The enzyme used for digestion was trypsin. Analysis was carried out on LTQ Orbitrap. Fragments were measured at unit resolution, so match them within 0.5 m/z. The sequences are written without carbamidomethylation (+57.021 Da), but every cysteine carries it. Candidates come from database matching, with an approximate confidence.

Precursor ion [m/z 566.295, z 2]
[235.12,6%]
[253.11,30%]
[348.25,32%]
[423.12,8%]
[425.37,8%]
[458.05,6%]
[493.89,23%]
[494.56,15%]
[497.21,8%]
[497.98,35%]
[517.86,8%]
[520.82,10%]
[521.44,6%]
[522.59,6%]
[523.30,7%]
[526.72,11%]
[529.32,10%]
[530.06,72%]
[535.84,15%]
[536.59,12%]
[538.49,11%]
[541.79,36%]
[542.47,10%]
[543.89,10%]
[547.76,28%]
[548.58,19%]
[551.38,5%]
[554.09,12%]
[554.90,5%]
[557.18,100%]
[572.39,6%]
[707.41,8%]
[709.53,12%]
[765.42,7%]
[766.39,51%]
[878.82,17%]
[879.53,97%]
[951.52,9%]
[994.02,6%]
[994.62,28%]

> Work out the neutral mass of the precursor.
That works out to 1130.575 Da: (m/z − 1.00728) × 2.

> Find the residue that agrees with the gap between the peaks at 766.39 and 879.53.
The gap equals 113.14 and corresponds to leucine or isoleucine (L/I), which has a residue mass of 113.08.

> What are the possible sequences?
HDLGHFMLR[Label:13C(6)]
Conf.: 99%

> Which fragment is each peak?
precursor-H2O++ (557.18), y(7) (879.53), y(6) (766.39), y(8)++ (497.98), b(3)-H2O (348.25), b(2) (253.11), y(8) (994.62), y(5) (709.53), b(8) (951.52), b(4) (423.12), b(6) (707.41), y(3) (425.37), b(2)-H2O (235.12), y(4) (572.39)

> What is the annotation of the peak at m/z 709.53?
The identity of the m/z 709.53 peak is y(5): the last 5 residues (HFMLR), charge 1+.

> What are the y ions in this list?
y3, y4, y5, y6, y7 and y8.

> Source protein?
Flavin reductase (NADPH) (Blvrb, Q923D2), residues 179 to 187.

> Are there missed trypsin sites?
Zero missed sites.